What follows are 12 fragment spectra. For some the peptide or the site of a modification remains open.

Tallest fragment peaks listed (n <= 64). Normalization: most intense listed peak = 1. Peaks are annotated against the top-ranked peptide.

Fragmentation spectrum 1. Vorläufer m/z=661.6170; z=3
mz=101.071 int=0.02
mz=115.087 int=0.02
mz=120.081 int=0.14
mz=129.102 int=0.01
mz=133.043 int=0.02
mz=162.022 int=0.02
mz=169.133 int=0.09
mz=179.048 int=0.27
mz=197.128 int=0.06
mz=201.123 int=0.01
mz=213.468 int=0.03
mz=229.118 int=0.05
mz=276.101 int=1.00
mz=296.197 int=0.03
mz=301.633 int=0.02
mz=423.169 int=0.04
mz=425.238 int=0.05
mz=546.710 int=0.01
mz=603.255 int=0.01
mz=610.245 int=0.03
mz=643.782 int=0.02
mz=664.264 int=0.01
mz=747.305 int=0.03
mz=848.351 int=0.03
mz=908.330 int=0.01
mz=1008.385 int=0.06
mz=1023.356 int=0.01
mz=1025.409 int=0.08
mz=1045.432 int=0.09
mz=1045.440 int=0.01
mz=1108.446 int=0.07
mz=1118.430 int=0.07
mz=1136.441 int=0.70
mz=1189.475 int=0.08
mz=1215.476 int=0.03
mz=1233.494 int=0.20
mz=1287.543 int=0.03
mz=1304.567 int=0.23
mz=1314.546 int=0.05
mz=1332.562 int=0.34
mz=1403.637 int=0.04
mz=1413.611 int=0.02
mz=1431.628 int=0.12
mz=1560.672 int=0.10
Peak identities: 179.048 [y(1) +C(cam)], 276.101 [y(2) +P], 423.169 [y(3) +F], 229.118 [b(2) +LD], 610.245 [b(5) +EDH], 747.305 [b(6) +H], 848.351 [b(7) +T], 1008.385 [b(8) +C(cam)], 1136.441 [b(9) +Q], 1233.494 [b(10) +P], 1332.562 [b(11) +V], 1431.628 [b(12) +V], 1560.672 [b(13) +E], 1118.430 [b(9)-18], 1215.476 [b(10)-18], 1314.546 [b(11)-18], 1413.611 [b(12)-18], 201.123 [a(2)], 1108.446 [a(9)], 1304.567 [a(11)], 1403.637 [a(12)], 169.133 [internal PV-28], 197.128 [internal PV], 296.197 [internal PVV], 425.238 [internal PVVE], 101.071 [imm. Q], 120.081 [imm. F], 133.043 [imm. C(cam)]
Matches:
* LDEDHHTC(cam)QPVVEFPC(cam) (secure)
Chemical formula: C84H123N23O29S2

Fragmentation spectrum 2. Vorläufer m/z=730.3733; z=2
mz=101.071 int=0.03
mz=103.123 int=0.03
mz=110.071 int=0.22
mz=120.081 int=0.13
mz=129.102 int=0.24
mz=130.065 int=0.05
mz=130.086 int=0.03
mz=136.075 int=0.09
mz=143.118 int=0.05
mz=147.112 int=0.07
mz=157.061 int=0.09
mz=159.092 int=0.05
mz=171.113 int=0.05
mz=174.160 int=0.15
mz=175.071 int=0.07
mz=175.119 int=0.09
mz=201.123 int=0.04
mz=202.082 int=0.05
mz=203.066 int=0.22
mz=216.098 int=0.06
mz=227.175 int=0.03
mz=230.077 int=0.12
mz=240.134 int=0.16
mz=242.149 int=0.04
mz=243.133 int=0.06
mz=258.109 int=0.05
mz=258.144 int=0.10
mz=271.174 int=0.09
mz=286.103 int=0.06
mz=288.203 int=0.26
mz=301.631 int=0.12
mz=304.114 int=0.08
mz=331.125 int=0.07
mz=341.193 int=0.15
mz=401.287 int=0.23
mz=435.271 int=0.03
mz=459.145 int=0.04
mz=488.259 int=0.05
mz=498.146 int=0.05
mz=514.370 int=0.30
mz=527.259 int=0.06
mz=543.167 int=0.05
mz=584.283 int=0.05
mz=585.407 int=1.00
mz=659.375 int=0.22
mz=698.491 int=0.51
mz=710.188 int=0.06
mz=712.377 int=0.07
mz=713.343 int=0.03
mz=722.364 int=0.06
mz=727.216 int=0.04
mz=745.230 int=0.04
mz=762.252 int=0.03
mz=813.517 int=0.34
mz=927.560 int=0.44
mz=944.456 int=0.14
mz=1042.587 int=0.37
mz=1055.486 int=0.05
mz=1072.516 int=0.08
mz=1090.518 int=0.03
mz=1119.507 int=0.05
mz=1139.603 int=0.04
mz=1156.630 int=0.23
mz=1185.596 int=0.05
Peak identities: 288.203 [y(2) +RL], 401.287 [y(3) +L], 514.370 [y(4) +L], 585.407 [y(5) +A], 698.491 [y(6) +I], 813.517 [y(7) +D], 927.560 [y(8) +N], 1042.587 [y(9) +D], 1156.630 [y(10) +N], 203.066 [b(2) +SD], 304.114 [b(3) +T], 762.252 [b(7)], 271.174 [y(2)-17], 1139.603 [y(10)-17], 286.103 [b(3)-18], 745.230 [b(7)-17], 175.071 [a(2)], 202.082 [internal ND-28], 216.098 [internal TN], 227.175 [internal LL], 230.077 [internal ND], 331.125 [internal DTN], 459.145 [internal NDND]
Matches:
* SDTNDNDIALLRL (secure)
Chemical formula: C60H102N18O24

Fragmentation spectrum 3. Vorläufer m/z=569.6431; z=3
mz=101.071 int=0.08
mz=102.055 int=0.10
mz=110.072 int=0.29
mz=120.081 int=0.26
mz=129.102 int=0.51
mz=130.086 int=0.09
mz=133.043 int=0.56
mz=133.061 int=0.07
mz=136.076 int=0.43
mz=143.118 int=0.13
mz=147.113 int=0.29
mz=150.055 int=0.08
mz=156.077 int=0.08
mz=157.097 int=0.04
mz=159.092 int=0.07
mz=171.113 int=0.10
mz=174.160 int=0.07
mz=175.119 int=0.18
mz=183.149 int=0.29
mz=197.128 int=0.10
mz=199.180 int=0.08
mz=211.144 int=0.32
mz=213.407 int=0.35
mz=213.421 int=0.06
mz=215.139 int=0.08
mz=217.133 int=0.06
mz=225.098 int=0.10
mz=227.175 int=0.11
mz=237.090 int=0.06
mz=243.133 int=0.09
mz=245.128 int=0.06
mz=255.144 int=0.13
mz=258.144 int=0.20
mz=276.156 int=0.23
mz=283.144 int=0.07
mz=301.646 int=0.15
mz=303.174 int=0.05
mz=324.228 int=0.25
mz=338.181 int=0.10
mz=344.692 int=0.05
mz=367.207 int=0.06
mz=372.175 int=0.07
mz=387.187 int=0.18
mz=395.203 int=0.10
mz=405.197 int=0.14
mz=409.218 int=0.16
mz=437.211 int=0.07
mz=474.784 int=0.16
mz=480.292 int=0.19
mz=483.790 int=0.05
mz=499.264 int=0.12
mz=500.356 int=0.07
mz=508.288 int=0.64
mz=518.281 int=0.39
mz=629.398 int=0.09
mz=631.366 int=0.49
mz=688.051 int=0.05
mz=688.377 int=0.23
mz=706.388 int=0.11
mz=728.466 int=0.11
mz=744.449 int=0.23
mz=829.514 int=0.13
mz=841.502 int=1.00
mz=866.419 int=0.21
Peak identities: 147.113 [y(1) +K], 276.156 [y(2) +E], 405.197 [y(3) +E], 518.281 [y(4) +I], 631.366 [y(5) +I], 744.449 [y(6) +L], 841.502 [y(7) +P], 171.113 [b(2) +VA], 258.144 [b(3) +S], 395.203 [b(4) +H], 508.288 [b(5) +L], 303.174 [b(6)^2+ +P], 706.388 [b(7) +T], 866.419 [b(8) +C(cam)], 129.102 [y(1)-18], 130.086 [y(1)-17], 387.187 [y(3)-18], 688.377 [b(7)-18], 344.692 [b(7)-18^2+], 143.118 [a(2)], 367.207 [a(4)], 480.292 [a(5)], 183.149 [internal LP-28], 199.180 [internal LI-28], 211.144 [internal LP], 215.139 [internal IE-28], 225.098 [internal SH], 227.175 [internal LI], 243.133 [internal IE], 324.228 [internal PLI], 338.181 [internal SHL], 372.175 [internal IEE], 409.218 [internal ASHL], 102.055 [imm. E], 110.072 [imm. H], 133.043 [imm. C(cam)]
Matches:
* VASHLPTC(cam)PLIIEEK (secure)
Chemical formula: C76H127N19O23S

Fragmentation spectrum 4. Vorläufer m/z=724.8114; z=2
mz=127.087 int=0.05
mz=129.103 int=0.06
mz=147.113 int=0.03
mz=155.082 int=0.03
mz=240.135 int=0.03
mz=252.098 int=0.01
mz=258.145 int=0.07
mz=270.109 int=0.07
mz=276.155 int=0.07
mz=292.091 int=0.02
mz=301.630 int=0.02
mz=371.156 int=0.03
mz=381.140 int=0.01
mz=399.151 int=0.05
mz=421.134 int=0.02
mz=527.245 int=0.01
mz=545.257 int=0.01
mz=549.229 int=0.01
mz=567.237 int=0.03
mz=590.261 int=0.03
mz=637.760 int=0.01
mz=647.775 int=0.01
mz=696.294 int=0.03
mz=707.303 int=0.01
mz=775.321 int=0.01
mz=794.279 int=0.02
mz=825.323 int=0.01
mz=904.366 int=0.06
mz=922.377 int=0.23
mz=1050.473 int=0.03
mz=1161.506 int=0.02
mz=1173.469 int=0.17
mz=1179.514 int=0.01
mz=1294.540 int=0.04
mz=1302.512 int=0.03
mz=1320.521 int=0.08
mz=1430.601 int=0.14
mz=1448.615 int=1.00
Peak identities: 147.113 [y(1) +K], 276.155 [y(2) +E], 545.257 [y(5) +GPD], 825.323 [y(7) +EE(na)], 922.377 [y(8) +P], 1050.473 [y(9) +K], 1179.514 [y(10) +E], 590.261 [y(10)^2+], 1294.540 [y(11) +D], 647.775 [y(11)^2+], 155.082 [b(2) +GP], 270.109 [b(3) +D], 399.151 [b(4) +E], 527.245 [b(5) +K], 904.366 [b(8) +PEE(na)], 1173.469 [b(11) +GPD], 1302.512 [b(12) +E], 129.103 [y(1)-18], 258.145 [y(2)-18], 1161.506 [y(10)-18], 252.098 [b(3)-18], 381.140 [b(4)-18], 127.087 [a(2)], 371.156 [a(4)], 1448.615 [precursor], 421.134 [internal E(na)GPD]
Matches:
* GPDEKPEEGPDEK + a sodium ion in place of a proton (+21.982 Da) (site open) (probable)

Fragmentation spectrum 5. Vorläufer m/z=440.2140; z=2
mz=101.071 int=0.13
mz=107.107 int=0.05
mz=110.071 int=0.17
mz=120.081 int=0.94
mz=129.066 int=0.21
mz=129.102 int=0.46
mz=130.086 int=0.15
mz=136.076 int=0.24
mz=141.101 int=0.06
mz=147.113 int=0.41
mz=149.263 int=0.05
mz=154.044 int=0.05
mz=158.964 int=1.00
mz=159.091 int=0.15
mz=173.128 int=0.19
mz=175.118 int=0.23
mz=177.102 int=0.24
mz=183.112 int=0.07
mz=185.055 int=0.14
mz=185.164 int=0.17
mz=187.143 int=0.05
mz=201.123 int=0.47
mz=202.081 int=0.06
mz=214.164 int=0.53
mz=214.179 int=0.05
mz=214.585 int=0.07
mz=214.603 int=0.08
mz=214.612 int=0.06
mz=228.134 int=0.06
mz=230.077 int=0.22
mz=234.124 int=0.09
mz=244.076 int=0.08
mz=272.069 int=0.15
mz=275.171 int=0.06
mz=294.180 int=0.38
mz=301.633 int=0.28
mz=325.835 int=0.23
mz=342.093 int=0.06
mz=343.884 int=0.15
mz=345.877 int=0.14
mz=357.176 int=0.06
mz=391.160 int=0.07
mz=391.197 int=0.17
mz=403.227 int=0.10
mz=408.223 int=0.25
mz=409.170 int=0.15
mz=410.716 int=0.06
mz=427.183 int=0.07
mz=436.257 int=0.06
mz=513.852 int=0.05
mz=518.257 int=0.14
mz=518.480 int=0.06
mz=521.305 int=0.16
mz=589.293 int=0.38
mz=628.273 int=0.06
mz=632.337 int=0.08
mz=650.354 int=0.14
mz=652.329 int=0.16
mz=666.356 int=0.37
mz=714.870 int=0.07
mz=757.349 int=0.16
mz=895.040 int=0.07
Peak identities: 147.113 [y(1) +K], 294.180 [y(2) +F], 408.223 [y(3) +N], 521.305 [y(4) +L], 650.354 [y(5) +E], 230.077 [b(2) +DN], 129.102 [y(1)-18], 130.086 [y(1)-17], 391.197 [y(3)-17], 632.337 [y(5)-18], 342.093 [b(3)-17], 202.081 [a(2)], 357.176 [internal NEL], 120.081 [imm. F]
Matches:
* DNELNFK (secure)
Chemical formula: C38H58N10O14

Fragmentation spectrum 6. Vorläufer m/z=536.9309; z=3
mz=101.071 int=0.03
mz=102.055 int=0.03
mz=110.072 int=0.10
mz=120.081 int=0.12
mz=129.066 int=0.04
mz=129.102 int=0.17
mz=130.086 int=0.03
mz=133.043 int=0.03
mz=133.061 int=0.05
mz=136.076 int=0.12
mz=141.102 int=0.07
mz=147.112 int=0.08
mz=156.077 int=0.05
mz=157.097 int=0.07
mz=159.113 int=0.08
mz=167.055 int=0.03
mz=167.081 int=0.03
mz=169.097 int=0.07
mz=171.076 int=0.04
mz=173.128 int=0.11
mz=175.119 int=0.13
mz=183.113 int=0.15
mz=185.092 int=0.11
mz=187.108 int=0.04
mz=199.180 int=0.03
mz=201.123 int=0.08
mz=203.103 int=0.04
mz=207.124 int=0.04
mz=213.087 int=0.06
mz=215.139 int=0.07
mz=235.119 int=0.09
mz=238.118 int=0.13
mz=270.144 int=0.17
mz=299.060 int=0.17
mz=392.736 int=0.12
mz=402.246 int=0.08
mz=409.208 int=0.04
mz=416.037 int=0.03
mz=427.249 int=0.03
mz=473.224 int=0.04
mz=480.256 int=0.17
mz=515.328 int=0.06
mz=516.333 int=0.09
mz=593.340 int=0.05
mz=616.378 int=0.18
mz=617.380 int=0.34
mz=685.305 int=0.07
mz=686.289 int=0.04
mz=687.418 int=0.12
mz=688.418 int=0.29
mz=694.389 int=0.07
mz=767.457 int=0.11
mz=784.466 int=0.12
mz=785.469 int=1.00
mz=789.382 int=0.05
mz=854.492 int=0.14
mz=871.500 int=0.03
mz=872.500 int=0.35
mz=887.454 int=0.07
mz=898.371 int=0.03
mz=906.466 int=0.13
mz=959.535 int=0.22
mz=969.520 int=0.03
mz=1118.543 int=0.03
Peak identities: 175.119 [y(1) +R], 480.256 [y(4) +SAF], 593.340 [y(5) +L], 694.389 [y(6) +T], 906.466 [y(8) +PD], 1118.543 [y(10) +PD], 473.224 [b(4)-18], 685.305 [b(6)-18], 686.289 [b(6)-17], 898.371 [b(8)-17], 101.071 [a(1)], 110.072 [imm. H], 120.081 [imm. F]
Matches:
* QQPHPDPDTLSAFR (probable)
Chemical formula: C70H105N21O23

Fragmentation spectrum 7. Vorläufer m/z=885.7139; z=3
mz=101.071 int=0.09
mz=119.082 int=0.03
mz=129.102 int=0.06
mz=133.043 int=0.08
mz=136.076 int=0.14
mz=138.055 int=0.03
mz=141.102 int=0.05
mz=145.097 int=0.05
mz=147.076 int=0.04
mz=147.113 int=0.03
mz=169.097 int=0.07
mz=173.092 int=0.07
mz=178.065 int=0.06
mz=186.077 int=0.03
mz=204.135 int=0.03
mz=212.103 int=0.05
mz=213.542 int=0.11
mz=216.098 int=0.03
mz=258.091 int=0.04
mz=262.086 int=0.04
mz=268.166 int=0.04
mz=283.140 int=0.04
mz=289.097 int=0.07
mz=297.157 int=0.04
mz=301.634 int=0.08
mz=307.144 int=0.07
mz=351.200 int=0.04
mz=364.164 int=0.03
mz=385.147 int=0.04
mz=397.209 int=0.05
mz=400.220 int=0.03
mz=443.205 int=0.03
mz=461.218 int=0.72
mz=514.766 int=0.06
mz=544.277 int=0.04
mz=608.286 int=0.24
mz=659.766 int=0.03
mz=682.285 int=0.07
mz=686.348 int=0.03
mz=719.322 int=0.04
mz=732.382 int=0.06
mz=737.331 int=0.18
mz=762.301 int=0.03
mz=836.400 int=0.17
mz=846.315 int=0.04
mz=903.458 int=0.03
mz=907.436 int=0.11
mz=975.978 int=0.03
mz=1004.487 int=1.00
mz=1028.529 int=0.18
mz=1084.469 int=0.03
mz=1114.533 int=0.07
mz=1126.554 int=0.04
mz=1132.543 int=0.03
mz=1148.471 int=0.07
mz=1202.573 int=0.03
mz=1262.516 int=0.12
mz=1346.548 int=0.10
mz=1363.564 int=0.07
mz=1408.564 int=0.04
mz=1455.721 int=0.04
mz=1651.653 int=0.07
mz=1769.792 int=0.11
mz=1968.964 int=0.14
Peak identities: 147.113 [y(1) +K], 204.135 [y(2) +G], 364.164 [y(3) +C(cam)], 461.218 [y(4) +P], 608.286 [y(5) +F], 737.331 [y(6) +E], 836.400 [y(7) +V], 907.436 [y(8) +A], 1004.487 [y(9) +P], 1132.543 [y(10) +Q], 173.092 [b(2) +AT], 1148.471 [b(10)], 1262.516 [b(11) +N], 1363.564 [b(12) +T], 682.285 [b(12)^2+], 762.301 [b(13)^2+ +C(cam)], 1651.653 [b(14) +Q], 129.102 [y(1)-18], 443.205 [y(4)-18], 719.322 [y(6)-18], 1114.533 [y(10)-18], 212.103 [b(3)-18], 1084.469 [b(10)-64], 1346.548 [b(12)-17], 145.097 [a(2)], 141.102 [internal PA-28], 169.097 [internal PA], 216.098 [internal NT], 258.091 [internal PC(cam)], 262.086 [internal TC(cam)], 268.166 [internal PAV], 289.097 [internal C(cam)Q], 297.157 [internal QPA], 397.209 [internal PAVE], 544.277 [internal PAVEF], 101.071 [imm. Q], 133.043 [imm. C(cam)], 136.076 [imm. Y]
Matches:
* ATGYM(ox)LHDDQNTC(cam)QPAVEFPC(cam)GK (probable)
* ATGYMLH(ox)DDQNTC(cam)QPAVEFPC(cam)GK (outside chance)
Positional isomers that this scan does not fully resolve.
Chemical formula: C111H167N31O39S3

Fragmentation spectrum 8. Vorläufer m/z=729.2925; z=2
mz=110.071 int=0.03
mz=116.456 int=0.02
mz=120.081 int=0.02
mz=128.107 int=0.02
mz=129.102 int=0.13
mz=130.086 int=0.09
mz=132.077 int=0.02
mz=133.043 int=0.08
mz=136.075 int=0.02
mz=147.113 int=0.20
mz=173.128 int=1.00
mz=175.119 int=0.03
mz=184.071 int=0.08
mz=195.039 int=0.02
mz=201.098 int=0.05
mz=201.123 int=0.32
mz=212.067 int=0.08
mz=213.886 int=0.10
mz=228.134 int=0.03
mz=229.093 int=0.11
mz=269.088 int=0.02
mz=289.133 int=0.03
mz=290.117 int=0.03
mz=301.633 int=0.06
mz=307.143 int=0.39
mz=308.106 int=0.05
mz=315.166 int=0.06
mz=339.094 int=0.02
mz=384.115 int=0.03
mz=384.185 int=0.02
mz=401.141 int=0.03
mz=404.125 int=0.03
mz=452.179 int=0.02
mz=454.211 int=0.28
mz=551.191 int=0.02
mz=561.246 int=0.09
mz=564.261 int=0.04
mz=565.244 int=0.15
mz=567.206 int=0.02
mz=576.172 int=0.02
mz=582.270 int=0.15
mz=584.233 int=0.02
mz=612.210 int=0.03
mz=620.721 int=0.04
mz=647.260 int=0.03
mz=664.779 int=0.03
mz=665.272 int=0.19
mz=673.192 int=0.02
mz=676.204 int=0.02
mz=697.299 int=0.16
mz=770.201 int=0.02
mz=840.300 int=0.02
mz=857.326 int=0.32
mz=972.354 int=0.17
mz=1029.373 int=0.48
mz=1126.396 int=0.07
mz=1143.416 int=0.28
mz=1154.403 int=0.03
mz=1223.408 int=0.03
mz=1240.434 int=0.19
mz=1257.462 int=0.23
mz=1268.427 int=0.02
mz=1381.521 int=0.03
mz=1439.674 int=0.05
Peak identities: 147.113 [y(1) +K], 307.143 [y(2) +C(cam)], 454.211 [y(3) +F], 582.270 [y(4) +Q], 697.299 [y(5) +D], 857.326 [y(6) +C(cam)], 972.354 [y(7) +D], 1029.373 [y(8) +G], 1143.416 [y(9) +N], 1257.462 [y(10) +N], 201.123 [b(2) +SL], 315.166 [b(3) +N], 129.102 [y(1)-18], 130.086 [y(1)-17], 289.133 [y(2)-18], 290.117 [y(2)-17], 564.261 [y(4)-18], 565.244 [y(4)-17], 840.300 [y(6)-17], 1126.396 [y(9)-17], 1240.434 [y(10)-17], 620.721 [y(10)-17^2+], 584.233 [b(6)-17], 173.128 [a(2)], 201.098 [internal NN-28], 228.134 [internal LN], 229.093 [internal NN], 308.106 [internal FC(cam)], 401.141 [internal NNGD], 404.125 [internal C(cam)DQ], 551.191 [internal C(cam)DQF], 120.081 [imm. F], 133.043 [imm. C(cam)]
Matches:
* SLNNGDC(cam)DQFC(cam)K (secure)
Chemical formula: C57H88N18O23S2

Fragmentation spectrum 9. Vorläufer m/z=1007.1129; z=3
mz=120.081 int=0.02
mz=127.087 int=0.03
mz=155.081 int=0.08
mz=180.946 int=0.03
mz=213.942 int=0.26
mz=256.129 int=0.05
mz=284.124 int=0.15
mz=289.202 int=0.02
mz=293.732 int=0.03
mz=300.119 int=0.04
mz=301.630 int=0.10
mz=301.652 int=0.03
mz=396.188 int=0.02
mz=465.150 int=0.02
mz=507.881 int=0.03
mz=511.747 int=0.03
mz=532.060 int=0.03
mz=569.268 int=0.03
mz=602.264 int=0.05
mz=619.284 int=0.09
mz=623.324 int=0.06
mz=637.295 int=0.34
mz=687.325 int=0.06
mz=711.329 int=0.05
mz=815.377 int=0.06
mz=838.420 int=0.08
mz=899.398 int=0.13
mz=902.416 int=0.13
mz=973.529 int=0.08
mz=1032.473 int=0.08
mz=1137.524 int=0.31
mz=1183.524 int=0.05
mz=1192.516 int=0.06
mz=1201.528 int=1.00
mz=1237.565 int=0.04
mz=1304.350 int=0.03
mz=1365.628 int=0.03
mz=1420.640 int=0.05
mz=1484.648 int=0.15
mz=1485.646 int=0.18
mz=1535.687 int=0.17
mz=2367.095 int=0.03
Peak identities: 687.325 [y(7)], 815.377 [y(9) +GA], 902.416 [y(10) +S], 1201.528 [y(13) +P(ox)GE], 1484.648 [y(16) +PGE], 155.081 [b(2) +GP], 637.295 [b(8)], 1032.473 [b(12)], 1535.687 [b(17)], 623.324 [y(7)-64], 838.420 [y(10)-64], 1137.524 [y(13)-64], 1183.524 [y(13)-18], 1420.640 [y(16)-64], 619.284 [b(8)-18], 127.087 [a(2)], 284.124 [internal PGE], 300.119 [internal GEP(ox)], 396.188 [internal PGP(ox)Q], 120.081 [imm. F], 1485.646 [y(16) isotope]
Matches:
* GPP(ox)GPSGAPGP(ox)QGFQGNPGEP(ox)GESGAGGPM(ox)GPR (outside chance)
* GPPGP(ox)SGAP(ox)GPQGFQGNPGEP(ox)GESGAGGPM(ox)GPR (outside chance)
Positional isomers that this scan does not fully resolve.

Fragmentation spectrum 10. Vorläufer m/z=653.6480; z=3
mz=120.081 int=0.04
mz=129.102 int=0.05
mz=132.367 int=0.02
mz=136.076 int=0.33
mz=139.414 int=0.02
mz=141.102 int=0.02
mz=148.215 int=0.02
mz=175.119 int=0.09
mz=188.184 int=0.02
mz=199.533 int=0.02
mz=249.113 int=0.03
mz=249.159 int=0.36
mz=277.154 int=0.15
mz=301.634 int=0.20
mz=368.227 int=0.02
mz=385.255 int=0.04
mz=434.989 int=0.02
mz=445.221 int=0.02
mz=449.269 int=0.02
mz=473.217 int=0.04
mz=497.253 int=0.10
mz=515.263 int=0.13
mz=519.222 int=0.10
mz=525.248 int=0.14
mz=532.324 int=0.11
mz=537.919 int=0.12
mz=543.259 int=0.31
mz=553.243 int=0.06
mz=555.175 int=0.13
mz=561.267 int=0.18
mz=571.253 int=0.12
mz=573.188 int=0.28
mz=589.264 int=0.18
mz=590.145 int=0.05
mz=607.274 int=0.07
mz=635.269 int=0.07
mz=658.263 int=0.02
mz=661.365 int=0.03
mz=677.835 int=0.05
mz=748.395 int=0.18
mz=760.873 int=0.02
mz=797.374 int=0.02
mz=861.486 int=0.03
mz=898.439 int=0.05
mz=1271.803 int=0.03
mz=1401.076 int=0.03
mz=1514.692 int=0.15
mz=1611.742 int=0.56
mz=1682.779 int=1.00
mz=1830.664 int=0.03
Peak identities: 175.119 [y(1) +R], 385.255 [y(3) +PL], 532.324 [y(4) +F], 661.365 [y(5) +E], 748.395 [y(6) +S], 861.486 [y(7) +L], 677.835 [y(11)^2+], 1514.692 [y(12) +C(cam)], 1611.742 [y(13) +P], 537.919 [y(13)^3+], 1682.779 [y(14) +A], 898.439 [y(15)^2+ +I], 277.154 [b(2) +YI], 368.227 [y(3)-17], 797.374 [y(13)-18^2+], 249.159 [a(2)], 120.081 [imm. F], 136.076 [imm. Y]
Matches:
* YIAPC(cam)LDNELSEFPLR with a sodium ion in place of a proton (+21.982 Da) (unlocalised) (probable)

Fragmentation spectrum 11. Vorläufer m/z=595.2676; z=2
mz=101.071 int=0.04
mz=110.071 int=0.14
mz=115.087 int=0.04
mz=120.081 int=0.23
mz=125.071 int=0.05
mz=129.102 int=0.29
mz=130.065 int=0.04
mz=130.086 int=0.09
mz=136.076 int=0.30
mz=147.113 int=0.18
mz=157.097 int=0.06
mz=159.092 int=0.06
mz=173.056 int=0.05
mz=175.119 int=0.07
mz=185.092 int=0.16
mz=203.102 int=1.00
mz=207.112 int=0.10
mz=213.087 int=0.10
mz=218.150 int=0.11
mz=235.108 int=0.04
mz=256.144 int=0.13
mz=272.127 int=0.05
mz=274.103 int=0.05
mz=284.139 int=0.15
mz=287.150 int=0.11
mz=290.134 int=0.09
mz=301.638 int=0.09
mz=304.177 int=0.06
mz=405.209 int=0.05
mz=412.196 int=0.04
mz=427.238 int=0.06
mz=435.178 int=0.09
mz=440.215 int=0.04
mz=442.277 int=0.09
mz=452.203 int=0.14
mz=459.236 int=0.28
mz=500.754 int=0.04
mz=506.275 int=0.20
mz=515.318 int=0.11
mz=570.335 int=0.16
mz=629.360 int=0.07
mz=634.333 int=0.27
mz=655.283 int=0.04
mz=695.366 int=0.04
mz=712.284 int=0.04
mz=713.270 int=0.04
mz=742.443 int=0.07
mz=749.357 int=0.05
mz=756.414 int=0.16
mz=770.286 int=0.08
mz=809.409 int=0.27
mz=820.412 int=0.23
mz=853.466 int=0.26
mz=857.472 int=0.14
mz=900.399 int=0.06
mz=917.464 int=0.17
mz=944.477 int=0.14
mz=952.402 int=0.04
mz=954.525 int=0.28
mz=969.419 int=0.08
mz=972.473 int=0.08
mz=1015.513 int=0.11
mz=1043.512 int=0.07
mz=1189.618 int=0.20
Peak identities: 203.102 [y(2) +PS], 290.134 [y(3) +S], 452.203 [b(3) +QWH], 900.399 [b(7)], 185.092 [y(2)-18], 272.127 [y(3)-18], 435.178 [b(3)-17], 712.284 [b(5)-18], 713.270 [b(5)-17], 770.286 [b(6)-17], 969.419 [b(8)-18], 101.071 [a(1)], 287.150 [a(2)], 110.071 [imm. H], 136.076 [imm. Y], 159.092 [imm. W]
Matches:
* QWHYDGLSPS (favoured)

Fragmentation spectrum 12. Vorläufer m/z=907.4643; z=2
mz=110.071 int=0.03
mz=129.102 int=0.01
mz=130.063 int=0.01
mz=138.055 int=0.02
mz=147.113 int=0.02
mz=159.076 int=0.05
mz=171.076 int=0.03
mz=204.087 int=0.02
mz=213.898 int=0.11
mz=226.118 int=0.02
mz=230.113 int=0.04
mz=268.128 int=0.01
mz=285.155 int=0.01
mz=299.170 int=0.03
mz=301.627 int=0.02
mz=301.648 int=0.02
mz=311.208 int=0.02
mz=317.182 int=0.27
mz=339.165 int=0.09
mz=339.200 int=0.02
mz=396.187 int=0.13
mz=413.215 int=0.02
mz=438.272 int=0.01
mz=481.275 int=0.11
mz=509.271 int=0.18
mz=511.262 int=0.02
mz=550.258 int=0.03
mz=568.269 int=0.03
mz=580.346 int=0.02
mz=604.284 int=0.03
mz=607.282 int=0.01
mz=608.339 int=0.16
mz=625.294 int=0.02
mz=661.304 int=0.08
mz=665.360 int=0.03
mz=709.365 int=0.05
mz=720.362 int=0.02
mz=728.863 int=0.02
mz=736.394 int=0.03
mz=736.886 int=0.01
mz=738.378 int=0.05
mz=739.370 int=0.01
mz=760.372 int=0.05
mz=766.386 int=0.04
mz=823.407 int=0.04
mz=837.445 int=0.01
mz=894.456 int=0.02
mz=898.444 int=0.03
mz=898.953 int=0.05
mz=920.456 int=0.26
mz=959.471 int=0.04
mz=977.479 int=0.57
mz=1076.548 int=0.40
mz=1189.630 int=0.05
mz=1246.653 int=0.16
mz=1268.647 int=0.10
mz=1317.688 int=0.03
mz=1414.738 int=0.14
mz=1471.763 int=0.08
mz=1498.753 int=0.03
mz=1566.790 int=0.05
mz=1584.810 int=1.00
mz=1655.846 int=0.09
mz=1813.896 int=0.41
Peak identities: 147.113 [y(1) +K], 317.182 [y(3) +P(ox)G], 511.262 [y(5) +GH], 709.365 [y(7) +PT], 766.386 [y(8) +G], 823.407 [y(9) +G], 920.456 [y(10) +P], 977.479 [y(11) +G], 1076.548 [y(12) +V], 1189.630 [y(13) +I], 1246.653 [y(14) +G], 1317.688 [y(15) +A], 1414.738 [y(16) +P], 1471.763 [y(17) +G], 1584.810 [y(18) +P(ox)], 1655.846 [y(19) +A], 159.076 [b(2) +TG], 230.113 [b(3) +A], 568.269 [b(7)], 625.294 [b(8) +G], 738.378 [b(9) +I], 837.445 [b(10) +V], 129.102 [y(1)-18], 299.170 [y(3)-18], 959.471 [y(11)-18], 1566.790 [y(18)-18], 550.258 [b(7)-18], 607.282 [b(8)-18], 720.362 [b(9)-18], 898.953 [precursor-17^2+], 171.076 [internal P(ox)G], 226.118 [internal GPA], 268.128 [internal P(ox)GP], 339.165 [internal AP(ox)GP], 339.200 [internal PAGI], 396.187 [internal P(ox)GPAG], 438.272 [internal PAGIV], 509.271 [internal P(ox)GPAGI], 110.071 [imm. H]
Matches:
* TGAP(ox)GPAGIVGPGGPTGHP(ox)GK (favoured)

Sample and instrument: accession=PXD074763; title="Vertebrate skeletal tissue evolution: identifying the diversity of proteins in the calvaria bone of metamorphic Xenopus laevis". The specimen is from Xenopus laevis. Stage NF60 calvaria cleaned with collagenase/trypsin and dried, chondroitinase-treated, then extracted sequentially with 4 M guanidine (E1) and 0.5 M EDTA (E2). SP3 cleanup and trypsin digestion, reversed-phase nanoLC on UltiMate 3000 with Q Exactive HF-X, HCD. Proteins were proteolysed with trypsin. The instrument in this experiment was Q Exactive HF-X. Processing: isotope clusters collapsed and converted to charge 1; other peaks left as measured.